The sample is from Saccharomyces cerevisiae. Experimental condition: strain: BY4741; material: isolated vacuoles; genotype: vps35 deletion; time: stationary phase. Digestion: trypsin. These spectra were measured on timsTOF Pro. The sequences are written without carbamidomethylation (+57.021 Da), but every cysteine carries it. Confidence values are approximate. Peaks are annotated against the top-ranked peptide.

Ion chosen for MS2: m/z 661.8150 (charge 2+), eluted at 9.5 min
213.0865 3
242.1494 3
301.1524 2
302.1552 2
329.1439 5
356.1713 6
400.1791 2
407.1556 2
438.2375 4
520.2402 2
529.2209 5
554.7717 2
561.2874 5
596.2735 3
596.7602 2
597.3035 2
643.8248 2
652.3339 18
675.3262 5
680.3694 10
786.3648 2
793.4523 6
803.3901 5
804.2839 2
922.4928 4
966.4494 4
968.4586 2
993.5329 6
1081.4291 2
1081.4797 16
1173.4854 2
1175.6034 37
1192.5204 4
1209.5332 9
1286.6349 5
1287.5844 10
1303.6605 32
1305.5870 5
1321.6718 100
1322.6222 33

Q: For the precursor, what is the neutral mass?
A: 1321.615 Da, i.e. (m/z − 1.00728) × 2.

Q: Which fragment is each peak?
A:
y5	561.29
y6 +N	675.33
y7 +Q	803.39
y8 +Y	966.45
y9 +D	1081.48
y10 +Q	1209.53
b2 +LQ	242.15
b4 +DY	520.24
y7-NH3	786.36
y10-NH3	1192.52
y10-H2O++	596.27
y10-NH3++	596.76
precursor	1322.62

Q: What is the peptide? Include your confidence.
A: {"LQDYQNGDLEK": 0.99}

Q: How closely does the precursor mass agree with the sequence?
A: With a calculated m/z of 661.8148, the error comes to +0.3 ppm.